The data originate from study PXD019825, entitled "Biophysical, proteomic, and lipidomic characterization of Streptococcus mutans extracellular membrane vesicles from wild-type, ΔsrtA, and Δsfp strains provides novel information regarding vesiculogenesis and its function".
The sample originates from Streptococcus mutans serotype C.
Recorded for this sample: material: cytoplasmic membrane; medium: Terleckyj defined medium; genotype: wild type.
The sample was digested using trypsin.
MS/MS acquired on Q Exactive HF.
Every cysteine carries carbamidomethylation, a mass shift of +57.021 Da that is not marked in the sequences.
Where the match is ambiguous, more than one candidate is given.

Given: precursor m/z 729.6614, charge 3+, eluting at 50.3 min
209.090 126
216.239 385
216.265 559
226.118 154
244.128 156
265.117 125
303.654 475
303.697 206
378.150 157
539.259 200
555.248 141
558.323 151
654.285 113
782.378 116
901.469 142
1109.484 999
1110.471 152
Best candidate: DKLYMTYYPDDKDSYNR (good, 90%)
PTMs: none | Molecular formula: C97H139N23O33S | Precursor mass error: -0.1 ppm | Explained intensity: 46% | Bond coverage: 5 of 16 | Protein match: Alanine--tRNA ligase (alaS, Q8CWY0) | Position in protein: 123-139 | Taxon: Streptococcus mutans | Stretches of unproven order: D1-K2, L3-Y8, P9-D11, S14-R17
Peak labels: b(2)-H2O = 226.118 | b(2) = 244.128 | internal TY = 265.117 | y(4) = 539.259 | y(9)²⁺ = 555.248 | y(5) = 654.285 | y(6) = 782.378 | y(9) = 1109.484